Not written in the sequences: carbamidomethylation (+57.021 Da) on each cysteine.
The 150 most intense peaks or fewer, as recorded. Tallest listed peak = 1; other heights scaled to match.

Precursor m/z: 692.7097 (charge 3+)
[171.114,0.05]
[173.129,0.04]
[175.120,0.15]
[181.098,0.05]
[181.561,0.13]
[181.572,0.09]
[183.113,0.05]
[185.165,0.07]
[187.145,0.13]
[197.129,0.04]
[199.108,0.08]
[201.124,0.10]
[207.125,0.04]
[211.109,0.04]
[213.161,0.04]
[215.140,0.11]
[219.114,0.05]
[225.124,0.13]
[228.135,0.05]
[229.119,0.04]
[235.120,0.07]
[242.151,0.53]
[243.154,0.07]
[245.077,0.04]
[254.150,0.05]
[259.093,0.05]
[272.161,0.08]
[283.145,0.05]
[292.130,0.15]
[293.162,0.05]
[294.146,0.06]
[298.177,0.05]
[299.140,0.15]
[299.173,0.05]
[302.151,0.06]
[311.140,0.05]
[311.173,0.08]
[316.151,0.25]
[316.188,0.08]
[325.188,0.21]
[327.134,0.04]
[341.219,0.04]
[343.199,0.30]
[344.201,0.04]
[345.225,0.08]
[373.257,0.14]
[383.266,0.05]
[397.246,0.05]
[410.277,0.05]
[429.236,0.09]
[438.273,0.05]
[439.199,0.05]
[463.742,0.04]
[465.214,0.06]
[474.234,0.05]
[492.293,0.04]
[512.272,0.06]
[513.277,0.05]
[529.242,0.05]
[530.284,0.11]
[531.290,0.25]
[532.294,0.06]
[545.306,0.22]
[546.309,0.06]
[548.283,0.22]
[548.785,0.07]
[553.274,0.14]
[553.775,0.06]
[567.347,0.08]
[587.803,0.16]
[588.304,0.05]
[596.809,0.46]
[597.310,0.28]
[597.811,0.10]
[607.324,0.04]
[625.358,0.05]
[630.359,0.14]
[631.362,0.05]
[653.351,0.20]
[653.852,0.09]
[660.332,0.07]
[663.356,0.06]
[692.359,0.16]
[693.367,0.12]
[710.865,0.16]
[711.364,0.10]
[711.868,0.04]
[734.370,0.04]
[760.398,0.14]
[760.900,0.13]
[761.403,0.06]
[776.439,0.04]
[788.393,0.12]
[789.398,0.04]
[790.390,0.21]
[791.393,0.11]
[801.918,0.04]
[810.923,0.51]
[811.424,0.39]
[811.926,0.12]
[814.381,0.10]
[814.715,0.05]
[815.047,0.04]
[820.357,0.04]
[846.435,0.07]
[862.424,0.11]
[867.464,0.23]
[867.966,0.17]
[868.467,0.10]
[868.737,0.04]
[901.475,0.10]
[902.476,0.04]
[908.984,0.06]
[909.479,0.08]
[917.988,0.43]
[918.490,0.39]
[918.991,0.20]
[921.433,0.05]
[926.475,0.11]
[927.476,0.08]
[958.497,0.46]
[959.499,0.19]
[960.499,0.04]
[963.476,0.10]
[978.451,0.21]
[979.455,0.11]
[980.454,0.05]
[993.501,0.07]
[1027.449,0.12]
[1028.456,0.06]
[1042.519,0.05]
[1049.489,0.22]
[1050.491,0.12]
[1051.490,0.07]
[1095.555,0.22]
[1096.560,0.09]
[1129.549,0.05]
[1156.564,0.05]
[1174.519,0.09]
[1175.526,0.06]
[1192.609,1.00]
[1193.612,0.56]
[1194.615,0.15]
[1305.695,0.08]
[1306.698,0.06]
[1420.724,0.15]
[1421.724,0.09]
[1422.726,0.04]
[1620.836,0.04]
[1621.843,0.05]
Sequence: AK(ac)TITVDLPHGLQDGDVVR, 99%
Elemental formula: C90H150N26O30
Calculated monoisotopic mass: 2075.1011 Da
Mass error: +3.0 ppm
Intensity explained: 67%
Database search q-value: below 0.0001
Species: Saccharomyces cerevisiae
Order not shown by the fragments: A1-K2, G15-D16
Peak assignments:
175.120  y1
373.257  y3
545.306  y5
660.332  y6
788.393  y7
901.475  y8
958.497  y9
1095.555  y10
548.283  y10^2+
1192.609  y11
596.809  y11^2+
1305.695  y12
653.351  y12^2+
1420.724  y13
710.865  y13^2+
760.398  y14^2+
1620.836  y15
810.923  y15^2+
867.464  y16^2+
917.988  y17^2+
242.151  b2
343.199  b3
587.803  y11-18^2+
801.918  y15-18^2+
908.984  y17-18^2+
909.479  y17-17^2+
225.124  b2-17
325.188  b3-18
438.273  b4-18
171.114  GL internal
173.129  TV-28 internal
183.113  TV-18 internal
187.145  TI-28 internal
197.129  TI-18 internal
201.124  TV internal
207.125  PH-28 internal
215.140  TI internal
229.119  DL internal
235.120  PH internal
254.150  K(ac)T-18 internal
272.161  K(ac)T internal
298.177  TIT-18 internal
299.173  GLQ internal
316.151  TVD internal
316.188  TIT internal
429.236  ITVD internal
243.154  b2 isotope
344.201  b3 isotope
546.309  y5 isotope
548.785  y10^2+ isotope
588.304  y11-18^2+ isotope
597.310  y11^2+ isotope
597.811  y11^2+ 2nd isotope
653.852  y12^2+ isotope
711.364  y13^2+ isotope
711.868  y13^2+ 2nd isotope
760.900  y14^2+ isotope
761.403  y14^2+ 2nd isotope
789.398  y7 isotope
811.424  y15^2+ isotope
811.926  y15^2+ 2nd isotope
867.966  y16^2+ isotope
868.467  y16^2+ 2nd isotope
902.476  y8 isotope
918.490  y17^2+ isotope
918.991  y17^2+ 2nd isotope
959.499  y9 isotope
960.499  y9 2nd isotope
1096.560  y10 isotope
1193.612  y11 isotope
1194.615  y11 2nd isotope
1306.698  y12 isotope
1421.724  y13 isotope
1422.726  y13 2nd isotope
1621.843  y15 isotope

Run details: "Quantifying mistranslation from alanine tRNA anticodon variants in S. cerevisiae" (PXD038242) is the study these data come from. Sampled organism(s): Saccharomyces cerevisiae. Protease used: trypsin. Run on Orbitrap Eclipse, fragmented with HCD.